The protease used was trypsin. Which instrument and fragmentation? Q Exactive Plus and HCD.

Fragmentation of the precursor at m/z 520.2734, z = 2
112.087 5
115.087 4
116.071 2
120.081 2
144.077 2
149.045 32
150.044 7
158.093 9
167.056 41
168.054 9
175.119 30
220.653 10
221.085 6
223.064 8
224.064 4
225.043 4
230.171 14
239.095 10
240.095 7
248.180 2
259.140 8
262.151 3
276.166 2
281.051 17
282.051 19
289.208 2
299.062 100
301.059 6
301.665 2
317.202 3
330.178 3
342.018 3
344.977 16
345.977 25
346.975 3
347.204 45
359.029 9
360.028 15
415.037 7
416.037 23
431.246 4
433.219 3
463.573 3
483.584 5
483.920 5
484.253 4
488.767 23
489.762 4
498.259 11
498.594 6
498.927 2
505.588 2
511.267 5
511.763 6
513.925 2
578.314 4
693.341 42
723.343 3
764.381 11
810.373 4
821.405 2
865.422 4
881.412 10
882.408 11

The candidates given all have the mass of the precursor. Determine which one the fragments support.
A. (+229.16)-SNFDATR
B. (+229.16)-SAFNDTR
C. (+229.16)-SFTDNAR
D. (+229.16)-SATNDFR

Answer: A
The b and y ion matches total 10 for A, 6 for B, 4 for C and 4 for D.

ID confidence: 99%
Marked peaks: immonium R-NH3 (112.087) | immonium F (120.081) | y1-NH3 (158.093) | y1 (175.119) | whole tag (230.171) | y2-NH3 (259.140) | y2 (276.166) | a1 (289.208) | b1 (317.202) | y3-NH3 (330.178) | y3 (347.204) | b2 (431.246) | prec-H2O²⁺ (511.267) | prec-NH3²⁺ (511.763) | b3 (578.314) | b4 (693.341) | y6 (723.343) | b5 (764.381) | b6 (865.422)